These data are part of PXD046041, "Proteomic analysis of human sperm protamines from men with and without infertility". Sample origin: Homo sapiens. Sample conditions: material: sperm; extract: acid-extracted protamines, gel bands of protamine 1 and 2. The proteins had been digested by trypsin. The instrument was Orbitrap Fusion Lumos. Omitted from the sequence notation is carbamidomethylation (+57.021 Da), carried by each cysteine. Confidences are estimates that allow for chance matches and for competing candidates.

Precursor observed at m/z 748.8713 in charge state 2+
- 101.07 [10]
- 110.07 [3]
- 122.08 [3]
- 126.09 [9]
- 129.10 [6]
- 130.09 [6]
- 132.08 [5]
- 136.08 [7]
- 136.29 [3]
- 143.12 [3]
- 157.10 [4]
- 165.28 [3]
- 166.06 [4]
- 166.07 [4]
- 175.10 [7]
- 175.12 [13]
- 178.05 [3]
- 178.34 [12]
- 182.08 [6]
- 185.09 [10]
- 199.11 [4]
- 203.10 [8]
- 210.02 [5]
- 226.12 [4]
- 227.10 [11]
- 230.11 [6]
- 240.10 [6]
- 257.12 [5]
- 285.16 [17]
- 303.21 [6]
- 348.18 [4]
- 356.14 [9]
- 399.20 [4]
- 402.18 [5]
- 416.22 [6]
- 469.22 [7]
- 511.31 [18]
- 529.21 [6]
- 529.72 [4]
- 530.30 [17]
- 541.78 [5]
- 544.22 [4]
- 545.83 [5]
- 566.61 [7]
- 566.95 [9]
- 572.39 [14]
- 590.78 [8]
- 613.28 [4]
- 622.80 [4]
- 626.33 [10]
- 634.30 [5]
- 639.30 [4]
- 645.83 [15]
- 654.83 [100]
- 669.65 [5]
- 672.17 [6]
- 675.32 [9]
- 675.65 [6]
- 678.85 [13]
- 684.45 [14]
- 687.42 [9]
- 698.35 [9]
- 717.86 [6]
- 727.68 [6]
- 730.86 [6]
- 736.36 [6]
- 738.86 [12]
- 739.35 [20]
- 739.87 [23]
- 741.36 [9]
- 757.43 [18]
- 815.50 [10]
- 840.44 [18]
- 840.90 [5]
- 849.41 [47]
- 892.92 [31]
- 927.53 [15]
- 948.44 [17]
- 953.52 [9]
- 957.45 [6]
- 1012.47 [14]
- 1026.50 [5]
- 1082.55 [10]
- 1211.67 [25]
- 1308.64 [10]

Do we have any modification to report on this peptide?
Yes, the peptide bears deamidation on N8.

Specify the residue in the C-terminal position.
The residue is lysine (K).

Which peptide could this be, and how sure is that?
TSPEELVN[Deamidated]DHARK
Confidence: 99%

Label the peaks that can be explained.
110.07 (imm(H)), 129.10 (y1-H2O), 130.09 (y1-NH3), 303.21 (y2), 356.14 (internal PEE), 511.31 (y4), 541.78 (y9++), 544.22 (b5), 626.33 (y5), 639.30 (b6-H2O), 645.83 (y11-H2O++), 654.83 (y11++), 698.35 (y12++), 739.87 (prec-H2O++), 741.36 (y6), 840.44 (y7), 953.52 (y8), 1082.55 (y9), 1308.64 (y11)

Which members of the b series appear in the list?
b5.

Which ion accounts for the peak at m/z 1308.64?
Ion: y11. m/z: 1308.64. Corresponds to the last 11 residues (PEELVNDHARK), charge 1+.

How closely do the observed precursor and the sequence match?
Using the theoretical m/z of 748.8706, one obtains an error of +0.9 ppm.